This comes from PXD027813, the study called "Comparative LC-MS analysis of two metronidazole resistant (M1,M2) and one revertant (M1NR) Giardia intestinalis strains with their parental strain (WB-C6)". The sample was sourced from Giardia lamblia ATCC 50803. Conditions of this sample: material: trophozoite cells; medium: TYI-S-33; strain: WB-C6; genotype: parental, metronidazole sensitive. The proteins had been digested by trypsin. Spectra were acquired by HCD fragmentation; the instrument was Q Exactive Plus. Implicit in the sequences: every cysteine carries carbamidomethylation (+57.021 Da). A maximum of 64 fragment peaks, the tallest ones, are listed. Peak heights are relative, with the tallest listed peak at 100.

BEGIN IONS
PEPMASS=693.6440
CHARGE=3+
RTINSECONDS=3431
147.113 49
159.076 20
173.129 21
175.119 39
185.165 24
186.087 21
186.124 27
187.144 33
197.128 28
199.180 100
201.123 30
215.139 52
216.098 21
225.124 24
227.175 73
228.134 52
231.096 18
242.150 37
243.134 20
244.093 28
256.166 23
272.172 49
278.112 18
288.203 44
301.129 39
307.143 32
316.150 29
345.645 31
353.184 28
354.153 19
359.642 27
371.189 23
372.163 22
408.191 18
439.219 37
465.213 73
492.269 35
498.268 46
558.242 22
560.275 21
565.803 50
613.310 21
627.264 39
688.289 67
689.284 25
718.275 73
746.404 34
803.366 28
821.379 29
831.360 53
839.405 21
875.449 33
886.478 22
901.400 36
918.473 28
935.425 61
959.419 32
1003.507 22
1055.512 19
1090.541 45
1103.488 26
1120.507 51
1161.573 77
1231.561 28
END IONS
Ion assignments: 147.113 [y1+] | 228.134 [internal-GGI] | 244.093 [internal-EGG] | 301.129 [b2+] | 307.143 [y2+] | 354.153 [b3-H2O+] | 359.642 [b5++] | 372.163 [b3+] | 408.191 [y3+] | 465.213 [y4+] | 558.242 [b4+] | 718.275 [b5+] | 803.366 [y8-H2O+] | 821.379 [y8+] | 831.360 [b6+] | 935.425 [y9+] | 959.419 [b7+] | 1103.488 [y11-NH3+] | 1120.507 [y11+]
Rank 1: HYAWCLQGQNEGGIGTCK
Estimated probability: 99%
Runners-up: none
Modifications: only the fixed ones; Calculated monoisotopic mass: 2077.9098 Da; Mass error: +0.2 ppm; Intensity explained: 32%; Backbone bonds with an ion: 12 of 17; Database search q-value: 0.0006; Measured neutral mass: 2077.910 Da; Specificity: one end was not made by the enzyme; Residues whose order the peaks leave open: H1-Y2, G8-Q9, E11-I14